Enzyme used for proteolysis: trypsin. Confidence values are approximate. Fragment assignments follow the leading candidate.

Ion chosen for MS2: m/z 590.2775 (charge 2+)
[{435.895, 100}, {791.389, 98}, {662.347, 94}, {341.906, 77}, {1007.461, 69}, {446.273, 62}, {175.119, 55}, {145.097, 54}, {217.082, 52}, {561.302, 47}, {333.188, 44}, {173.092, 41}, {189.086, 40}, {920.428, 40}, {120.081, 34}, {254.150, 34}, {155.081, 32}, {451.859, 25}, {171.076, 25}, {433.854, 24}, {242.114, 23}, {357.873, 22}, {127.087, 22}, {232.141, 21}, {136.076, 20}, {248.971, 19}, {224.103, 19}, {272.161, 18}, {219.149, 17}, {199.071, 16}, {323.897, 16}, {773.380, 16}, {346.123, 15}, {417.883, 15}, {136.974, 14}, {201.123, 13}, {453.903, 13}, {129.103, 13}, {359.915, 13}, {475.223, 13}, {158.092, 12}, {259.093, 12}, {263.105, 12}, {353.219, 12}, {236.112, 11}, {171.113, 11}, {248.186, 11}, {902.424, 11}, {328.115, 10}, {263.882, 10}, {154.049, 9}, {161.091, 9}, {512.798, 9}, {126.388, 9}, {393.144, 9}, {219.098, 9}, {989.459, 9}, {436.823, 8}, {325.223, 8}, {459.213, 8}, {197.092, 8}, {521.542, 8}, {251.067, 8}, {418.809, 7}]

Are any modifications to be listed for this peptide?
None.

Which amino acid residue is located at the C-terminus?
R = arginine.

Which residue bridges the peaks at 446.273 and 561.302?
Delta = 115.029; match: aspartate (D) (residue mass 115.027).

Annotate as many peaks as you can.
175.119 y1, 232.141 y2, 333.188 y3, 446.273 y4, 561.302 y5, 662.347 y6, 791.389 y7, 920.428 y8, 1007.461 y9, 173.092 b2, 158.092 y1-NH3, 773.380 y7-H2O, 902.424 y8-H2O, 989.459 y9-H2O, 155.081 b2-H2O, 242.114 b3-H2O, 145.097 a2, 161.091 internal-TS-CO, 171.076 internal-TS-H2O, 189.086 internal-TS, 199.071 internal-SE-H2O, 217.082 internal-SE, 254.150 internal-ITG-H2O, 259.093 internal-EE, 272.161 internal-ITG, 328.115 internal-SEE-H2O, 346.123 internal-SEE

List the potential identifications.
ATSEETDITGR
ID confidence: very high

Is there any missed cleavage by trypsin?
Zero.

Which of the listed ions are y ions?
y1, y2, y3, y4, y5, y6, y7, y8 and y9.

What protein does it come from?
Uncharacterized protein (PTSG_07380, F2UIJ0, Salpingoeca rosetta), residues 129 to 139.